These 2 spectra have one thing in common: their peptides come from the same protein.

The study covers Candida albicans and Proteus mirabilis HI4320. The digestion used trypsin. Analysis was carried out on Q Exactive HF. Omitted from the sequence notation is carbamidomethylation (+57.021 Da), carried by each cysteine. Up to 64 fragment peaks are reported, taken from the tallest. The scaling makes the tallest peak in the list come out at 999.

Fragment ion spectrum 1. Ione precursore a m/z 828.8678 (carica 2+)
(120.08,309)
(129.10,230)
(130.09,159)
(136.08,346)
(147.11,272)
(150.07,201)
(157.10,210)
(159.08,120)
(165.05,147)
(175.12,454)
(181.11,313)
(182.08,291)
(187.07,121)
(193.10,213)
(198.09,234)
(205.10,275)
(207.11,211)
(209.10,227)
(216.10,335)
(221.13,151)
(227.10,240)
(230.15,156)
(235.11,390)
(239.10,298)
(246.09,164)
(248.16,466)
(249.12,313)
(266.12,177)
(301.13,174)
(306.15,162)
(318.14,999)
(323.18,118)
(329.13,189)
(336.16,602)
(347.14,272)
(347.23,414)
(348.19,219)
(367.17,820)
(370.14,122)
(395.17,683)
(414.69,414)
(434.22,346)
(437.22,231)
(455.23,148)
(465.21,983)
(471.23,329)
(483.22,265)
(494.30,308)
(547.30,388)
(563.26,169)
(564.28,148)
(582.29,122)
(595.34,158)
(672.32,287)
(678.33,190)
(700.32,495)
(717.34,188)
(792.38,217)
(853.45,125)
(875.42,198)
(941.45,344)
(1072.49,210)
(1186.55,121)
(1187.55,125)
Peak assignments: {"136.08": "immonium Y", "159.08": "a2", "182.08": "y1", "187.07": "b2", "239.10": "y2", "306.15": "internal-AHP", "329.13": "internal-MNT-H2O", "347.14": "internal-MNT", "367.17": "a4", "370.14": "y3", "395.17": "b4", "414.69": "b8++", "434.22": "internal-PAHQ", "471.23": "b9++", "547.30": "internal-PAHQL", "563.26": "b6", "672.32": "a7", "678.33": "internal-PAHQLM", "700.32": "b7", "941.45": "b9", "1072.49": "b10", "1186.55": "b11", "1187.55": "b11 isotope"}
Possible peptides:
* GEAHPAHQLMNTMGY | almost certain, 99%

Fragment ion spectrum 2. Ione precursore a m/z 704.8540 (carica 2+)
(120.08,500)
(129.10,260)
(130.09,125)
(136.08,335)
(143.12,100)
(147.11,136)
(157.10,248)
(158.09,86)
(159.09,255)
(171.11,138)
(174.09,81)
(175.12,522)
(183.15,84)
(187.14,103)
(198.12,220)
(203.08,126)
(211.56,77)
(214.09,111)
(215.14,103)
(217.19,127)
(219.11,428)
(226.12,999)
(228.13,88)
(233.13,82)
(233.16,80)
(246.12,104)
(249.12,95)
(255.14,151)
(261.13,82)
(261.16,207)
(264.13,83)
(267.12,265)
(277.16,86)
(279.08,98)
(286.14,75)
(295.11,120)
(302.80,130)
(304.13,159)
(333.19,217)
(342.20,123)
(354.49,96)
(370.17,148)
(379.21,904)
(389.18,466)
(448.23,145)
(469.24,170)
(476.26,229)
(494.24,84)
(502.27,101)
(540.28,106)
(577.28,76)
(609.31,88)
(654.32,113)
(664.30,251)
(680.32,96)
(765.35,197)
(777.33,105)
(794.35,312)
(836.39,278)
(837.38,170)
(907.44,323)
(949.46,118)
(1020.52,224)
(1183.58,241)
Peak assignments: {"120.08": "immonium F", "136.08": "immonium Y", "158.09": "y1-NH3", "159.09": "immonium W", "175.12": "y1", "198.12": "a2", "226.12": "b2", "228.13": "internal-IN", "277.16": "internal-YL", "379.21": "y3", "389.18": "b3", "494.24": "y4", "502.27": "b4", "680.32": "y5", "777.33": "y6-NH3", "794.35": "y6", "907.44": "y7", "1020.52": "y8", "1183.58": "y9"}
Possible peptides:
* PQYLINWDGFR | almost certain, 99%

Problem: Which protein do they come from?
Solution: 2',3'-cyclic-nucleotide 2'-phosphodiesterase/3'-nucleotidase (cpdB, B4F2Y1, Proteus mirabilis).

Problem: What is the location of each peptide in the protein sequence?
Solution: GEAHPAHQLMNTMGY (97-111), PQYLINWDGFR (477-487).

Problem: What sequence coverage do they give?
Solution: Residues covered: 26; residues in the protein: 651; coverage: 4%.